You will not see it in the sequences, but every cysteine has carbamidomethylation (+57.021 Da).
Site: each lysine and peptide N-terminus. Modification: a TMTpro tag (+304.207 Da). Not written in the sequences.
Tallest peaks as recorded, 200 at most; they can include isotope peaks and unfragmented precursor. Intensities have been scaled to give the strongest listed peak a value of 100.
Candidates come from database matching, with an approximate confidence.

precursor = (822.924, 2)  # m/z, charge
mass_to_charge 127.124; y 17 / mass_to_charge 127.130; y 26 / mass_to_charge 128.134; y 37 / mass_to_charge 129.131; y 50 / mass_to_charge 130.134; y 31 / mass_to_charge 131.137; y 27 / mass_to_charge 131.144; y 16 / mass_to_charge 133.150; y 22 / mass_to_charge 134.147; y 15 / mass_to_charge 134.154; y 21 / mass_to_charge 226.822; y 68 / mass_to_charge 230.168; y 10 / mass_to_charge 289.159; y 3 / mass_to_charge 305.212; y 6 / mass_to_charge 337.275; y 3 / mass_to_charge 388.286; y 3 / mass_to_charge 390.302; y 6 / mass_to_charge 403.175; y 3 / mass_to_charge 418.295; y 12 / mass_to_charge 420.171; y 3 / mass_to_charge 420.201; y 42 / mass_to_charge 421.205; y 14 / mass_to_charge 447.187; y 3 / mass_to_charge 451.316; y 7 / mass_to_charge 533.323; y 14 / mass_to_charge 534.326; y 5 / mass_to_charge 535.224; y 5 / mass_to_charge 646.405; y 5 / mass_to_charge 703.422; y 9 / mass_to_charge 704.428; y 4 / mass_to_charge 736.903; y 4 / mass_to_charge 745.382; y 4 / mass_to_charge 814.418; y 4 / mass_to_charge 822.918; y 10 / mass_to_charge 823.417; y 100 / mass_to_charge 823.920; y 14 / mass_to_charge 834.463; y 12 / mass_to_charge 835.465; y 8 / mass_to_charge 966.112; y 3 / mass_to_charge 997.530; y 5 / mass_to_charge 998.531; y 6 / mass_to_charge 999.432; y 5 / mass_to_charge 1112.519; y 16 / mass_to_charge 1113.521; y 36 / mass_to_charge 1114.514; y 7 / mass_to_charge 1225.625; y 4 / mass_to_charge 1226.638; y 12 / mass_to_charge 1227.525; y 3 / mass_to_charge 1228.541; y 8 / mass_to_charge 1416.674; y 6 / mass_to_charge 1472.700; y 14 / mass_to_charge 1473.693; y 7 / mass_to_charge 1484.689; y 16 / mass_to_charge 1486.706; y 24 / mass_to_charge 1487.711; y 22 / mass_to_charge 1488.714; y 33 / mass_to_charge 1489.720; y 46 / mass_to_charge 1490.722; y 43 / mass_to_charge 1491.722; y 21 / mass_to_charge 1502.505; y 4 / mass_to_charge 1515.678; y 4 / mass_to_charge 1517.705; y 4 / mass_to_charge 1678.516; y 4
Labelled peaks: 289.159 is y2 +NR | 420.201 is y3 +M | 535.224 is y4 +D | 999.432 is y8 | 1112.519 is y9 +L | 1227.525 is y10 +D | 418.295 is b1 +L | 533.323 is b2 +D | 646.405 is b3 +L | 703.422 is b4 +G | 834.463 is b5 +M | 997.530 is b6 +Y | 1225.625 is b8 +LD | 403.175 is y3-NH3 | 390.302 is a1 | 814.418 is parent-NH3++ | 822.918 is parent++ | 305.212 is whole tag | 127.124 is tag reporter | 127.130 is tag reporter | 128.134 is tag reporter | 129.131 is tag reporter | 130.134 is tag reporter | 131.137 is tag reporter | 131.144 is tag reporter | 133.150 is tag reporter | 134.147 is tag reporter | 134.154 is tag reporter | 421.205 is y3 M+1 | 534.326 is b2 M+1 | 704.428 is b4 M+1 | 835.465 is b5 M+1
Rank 1: LDLGMYLDMNR, almost certain
Modified residues: only the fixed ones; Chemical formula: C65[13C]7H118N16[15N]2O21S2; Intensity explained: 46%; Bonds covered: 9 of 10; Species: Bdellovibrio bacteriovorus; Measured neutral mass: 1643.833 Da; Order not shown by the fragments: N10-R11

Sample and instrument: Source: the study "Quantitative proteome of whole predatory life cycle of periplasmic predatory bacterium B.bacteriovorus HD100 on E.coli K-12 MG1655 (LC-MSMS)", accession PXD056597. The biological source of the sample is Bdellovibrio bacteriovorus HD100. Experimental condition: strain: HD100 and K-12 MG1655; material: cell pellet; genotype: wild type; medium: Ca/HEPES buffer. Digestion enzyme: trypsin. Note that the instrument was Orbitrap Fusion Lumos.